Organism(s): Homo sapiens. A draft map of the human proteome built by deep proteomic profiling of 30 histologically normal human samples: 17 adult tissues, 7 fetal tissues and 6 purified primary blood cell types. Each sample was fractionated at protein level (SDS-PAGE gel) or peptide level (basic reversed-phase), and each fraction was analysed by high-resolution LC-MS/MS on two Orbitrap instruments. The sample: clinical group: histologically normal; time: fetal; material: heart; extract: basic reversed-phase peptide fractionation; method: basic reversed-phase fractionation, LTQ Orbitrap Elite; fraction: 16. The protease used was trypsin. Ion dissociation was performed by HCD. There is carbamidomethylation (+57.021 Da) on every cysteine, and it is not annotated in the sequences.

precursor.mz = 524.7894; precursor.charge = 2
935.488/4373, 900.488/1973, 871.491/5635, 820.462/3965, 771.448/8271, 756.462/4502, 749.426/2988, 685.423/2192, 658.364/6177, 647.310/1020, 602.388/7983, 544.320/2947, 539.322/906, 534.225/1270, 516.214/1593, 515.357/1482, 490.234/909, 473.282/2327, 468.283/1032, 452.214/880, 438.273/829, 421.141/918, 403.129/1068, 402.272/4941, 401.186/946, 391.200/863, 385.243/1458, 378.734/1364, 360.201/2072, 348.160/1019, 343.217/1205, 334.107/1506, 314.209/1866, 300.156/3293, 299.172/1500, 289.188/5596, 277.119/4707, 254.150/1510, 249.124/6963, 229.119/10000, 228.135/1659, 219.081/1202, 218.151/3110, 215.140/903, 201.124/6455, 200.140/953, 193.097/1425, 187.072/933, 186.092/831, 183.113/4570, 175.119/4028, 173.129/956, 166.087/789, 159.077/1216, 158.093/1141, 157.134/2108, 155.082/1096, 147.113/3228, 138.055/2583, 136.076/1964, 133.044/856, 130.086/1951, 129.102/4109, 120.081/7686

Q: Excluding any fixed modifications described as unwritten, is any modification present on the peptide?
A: Yes. Present: oxidation on M4.

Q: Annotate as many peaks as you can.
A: 129.102 is y1-H2O, 130.086 is y1-NH3, 147.113 is y1, 200.140 is y2-H2O, 201.124 is a2, 218.151 is y2, 229.119 is b2, 289.188 is y3, 300.156 is b3, 314.209 is internal-SLL, 334.107 is internal-DAM(+15.99), 348.160 is internal-M(+15.99)SL, 385.243 is y4-NH3, 402.272 is y4, 421.141 is internal-DAM(+15.99)S, 515.357 is y5, 516.214 is b5-H2O, 534.225 is b5, 602.388 is y6, 647.310 is b6, 685.423 is y7-CH4SO, 749.426 is y7, 756.462 is y8-CH4SO, 820.462 is y8, 871.491 is y9-CH4SO, 935.488 is y9

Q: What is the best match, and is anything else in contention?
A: LDAM(+15.99)SLLAAK (almost certain)

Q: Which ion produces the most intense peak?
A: The peak at m/z 229.119 is assigned to b2, which represents the first 2 residues (LD), charge 1+.

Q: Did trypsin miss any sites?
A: No missed sites.

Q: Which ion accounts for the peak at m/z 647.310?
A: The ion b6 gives the peak at m/z 647.310; it corresponds to the first 6 residues (LDAMSL), charge 1+.

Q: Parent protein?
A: Nebulin-related-anchoring protein (NRAP, Q86VF7), residues 563 to 572.